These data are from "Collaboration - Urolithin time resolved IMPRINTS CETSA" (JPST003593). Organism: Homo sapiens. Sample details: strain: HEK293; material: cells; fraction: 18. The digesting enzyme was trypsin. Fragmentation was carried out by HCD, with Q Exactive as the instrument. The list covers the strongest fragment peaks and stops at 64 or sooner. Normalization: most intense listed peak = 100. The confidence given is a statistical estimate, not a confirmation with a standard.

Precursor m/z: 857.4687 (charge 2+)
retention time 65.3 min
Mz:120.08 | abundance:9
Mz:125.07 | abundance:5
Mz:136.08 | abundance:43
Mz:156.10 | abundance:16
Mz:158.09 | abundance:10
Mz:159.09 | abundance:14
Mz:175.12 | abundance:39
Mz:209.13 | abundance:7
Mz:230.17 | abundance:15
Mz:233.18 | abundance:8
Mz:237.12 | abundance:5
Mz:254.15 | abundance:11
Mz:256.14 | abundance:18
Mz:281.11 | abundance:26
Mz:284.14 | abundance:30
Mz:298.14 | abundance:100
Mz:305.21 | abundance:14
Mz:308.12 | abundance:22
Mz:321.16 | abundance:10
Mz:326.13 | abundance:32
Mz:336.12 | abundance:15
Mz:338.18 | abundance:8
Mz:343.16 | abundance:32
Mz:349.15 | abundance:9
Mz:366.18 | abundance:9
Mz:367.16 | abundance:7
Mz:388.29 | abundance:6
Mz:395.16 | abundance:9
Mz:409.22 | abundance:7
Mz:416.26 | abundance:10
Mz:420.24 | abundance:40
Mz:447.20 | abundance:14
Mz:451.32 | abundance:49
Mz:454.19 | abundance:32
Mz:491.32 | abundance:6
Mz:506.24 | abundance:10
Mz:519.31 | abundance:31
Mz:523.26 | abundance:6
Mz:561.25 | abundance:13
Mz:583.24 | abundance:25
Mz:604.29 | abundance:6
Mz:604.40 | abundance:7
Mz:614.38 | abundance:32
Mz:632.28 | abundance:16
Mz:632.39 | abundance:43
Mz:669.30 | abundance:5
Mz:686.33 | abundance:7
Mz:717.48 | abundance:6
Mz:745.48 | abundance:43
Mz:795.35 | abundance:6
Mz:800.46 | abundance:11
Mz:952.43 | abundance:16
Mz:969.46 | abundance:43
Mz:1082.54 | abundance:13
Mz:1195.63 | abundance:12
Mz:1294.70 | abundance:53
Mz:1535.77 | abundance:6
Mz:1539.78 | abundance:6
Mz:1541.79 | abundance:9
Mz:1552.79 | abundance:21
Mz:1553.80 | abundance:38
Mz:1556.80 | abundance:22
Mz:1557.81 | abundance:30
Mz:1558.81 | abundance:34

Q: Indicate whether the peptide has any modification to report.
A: Yes, the peptide bears a TMTpro tag on the N-terminus.

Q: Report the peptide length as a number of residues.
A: Residue count: 11.

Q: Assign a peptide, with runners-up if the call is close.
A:
- [TMTpro]-DVLLPWYNAYR: 99%

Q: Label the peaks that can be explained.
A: 175.12 (y1); 338.18 (y2); 409.22 (y3); 523.26 (y4); 686.33 (y5); 969.46 (y7); 1082.54 (y8); 1195.63 (y9); 1294.70 (y10); 420.24 (b1); 519.31 (b2); 632.39 (b3); 745.48 (b4); 158.09 (y1-NH3); 321.16 (y2-NH3); 506.24 (y4-NH3); 669.30 (y5-NH3); 952.43 (y7-NH3); 614.38 (b3-H2O); 491.32 (a2); 604.40 (a3); 717.48 (a4); 349.15 (int(YNA)); 447.20 (int(PWY)); 561.25 (int(PWYN)); 632.28 (int(PWYNA)); 795.35 (int(PWYNAY)); 136.08 (immonium Y); 159.09 (immonium W); 305.21 (intact tag)

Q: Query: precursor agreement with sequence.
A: The error is +1.0 ppm relative to the theoretical m/z of 857.4678.